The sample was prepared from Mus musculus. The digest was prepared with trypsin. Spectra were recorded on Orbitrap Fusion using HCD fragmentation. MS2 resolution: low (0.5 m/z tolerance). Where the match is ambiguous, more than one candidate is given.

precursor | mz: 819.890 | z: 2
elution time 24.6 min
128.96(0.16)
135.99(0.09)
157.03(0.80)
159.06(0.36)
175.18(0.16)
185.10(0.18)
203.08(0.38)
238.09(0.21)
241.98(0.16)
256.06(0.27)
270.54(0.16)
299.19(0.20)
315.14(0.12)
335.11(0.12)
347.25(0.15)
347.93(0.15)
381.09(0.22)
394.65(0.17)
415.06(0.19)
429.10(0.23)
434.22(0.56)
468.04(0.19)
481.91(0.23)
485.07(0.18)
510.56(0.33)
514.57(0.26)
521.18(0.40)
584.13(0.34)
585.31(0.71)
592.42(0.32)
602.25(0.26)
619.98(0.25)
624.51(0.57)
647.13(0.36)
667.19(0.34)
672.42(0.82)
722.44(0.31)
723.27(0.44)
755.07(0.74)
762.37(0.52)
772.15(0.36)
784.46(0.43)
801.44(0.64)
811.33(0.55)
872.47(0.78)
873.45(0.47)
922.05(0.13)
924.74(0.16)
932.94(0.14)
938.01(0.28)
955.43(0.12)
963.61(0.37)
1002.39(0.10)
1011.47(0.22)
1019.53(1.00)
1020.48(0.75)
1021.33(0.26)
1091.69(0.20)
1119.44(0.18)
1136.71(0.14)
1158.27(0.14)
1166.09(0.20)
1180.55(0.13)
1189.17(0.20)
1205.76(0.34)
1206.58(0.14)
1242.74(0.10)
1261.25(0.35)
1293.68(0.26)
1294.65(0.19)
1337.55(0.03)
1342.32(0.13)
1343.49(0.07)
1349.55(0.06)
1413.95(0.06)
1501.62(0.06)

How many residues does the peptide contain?
It has 17 residues.

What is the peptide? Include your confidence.
1. DSGSSSVFAESPGGKAR	99%

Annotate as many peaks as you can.
157.03 y1-H2O
175.18 y1
185.10 b2-H2O
203.08 b2
347.25 b4
434.22 b5
510.56 y10²⁺
521.18 b6
585.31 y6
602.25 b7-H2O
647.13 y13²⁺
672.42 y7
762.37 y16²⁺
801.44 y8
872.47 y9
873.45 y9 iso1
1019.53 y10
1020.48 y10 iso1
1180.55 a13
1205.76 y12
1206.58 y12 iso1

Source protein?
SRC kinase signaling inhibitor 1 (Srcin1, Q9QWI6), residues 578 to 594.

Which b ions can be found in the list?
b2, b4, b5 and b6.

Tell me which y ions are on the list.
y1, y6, y7, y8, y9, y10, y12, y13 and y16.

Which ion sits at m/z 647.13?
m/z 647.13 is assigned as y13²⁺, that is, the last 13 residues (SSVFAESPGGKAR), charge 2+.